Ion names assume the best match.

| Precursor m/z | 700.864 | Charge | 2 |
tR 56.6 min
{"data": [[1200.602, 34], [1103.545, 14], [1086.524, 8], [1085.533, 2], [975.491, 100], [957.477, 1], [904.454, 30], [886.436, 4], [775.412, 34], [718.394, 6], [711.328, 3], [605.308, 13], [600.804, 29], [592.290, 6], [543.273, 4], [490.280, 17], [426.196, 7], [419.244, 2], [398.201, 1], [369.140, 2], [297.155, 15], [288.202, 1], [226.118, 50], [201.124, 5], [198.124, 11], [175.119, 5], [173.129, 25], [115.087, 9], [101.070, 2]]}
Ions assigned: 175.119 [y1 +R], 288.202 [y2 +L], 419.244 [y3 +M], 490.280 [y4 +A], 605.308 [y5 +D], 718.394 [y6 +L], 775.412 [y7 +G], 904.454 [y8 +E], 975.491 [y9 +A], 1103.545 [y10 +Q], 1200.602 [y11 +P], 600.804 [y11++], 201.124 [b2 +TV], 886.436 [y8-H2O], 957.477 [y9-H2O], 1085.533 [y10-H2O], 1086.524 [y10-NH3], 543.273 [y10-H2O++], 592.290 [y11-NH3++], 173.129 [a2], 198.124 [internal PQ-CO], 226.118 [internal PQ], 297.155 [internal PQA], 426.196 [internal PQAE], 101.070 [imm(Q)]
Top candidate: TVPQAEGLDAMLR
ID confidence: high
PTMs: none; Formula: C59H101N17O20S; Matched intensity: 96%; Cleavages seen: 11 of 12; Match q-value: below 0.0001; Source protein: Adenylate kinase (ADK1, A0A8S9A1C4); Protein positions: 130-142; Taxon: Sordaria macrospora; Measured neutral mass: 1399.713 Da; Residues the ladder does not order: T1-V2

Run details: Organism: Sordaria macrospora. The sample: strain: R19027 (wild type); genotype: wild type; genome: PRJNA391581; material: mycelium; time: 7 days; medium: BMM liquid medium; method: trypsin digestion, pH 8. Cleaved with trypsin.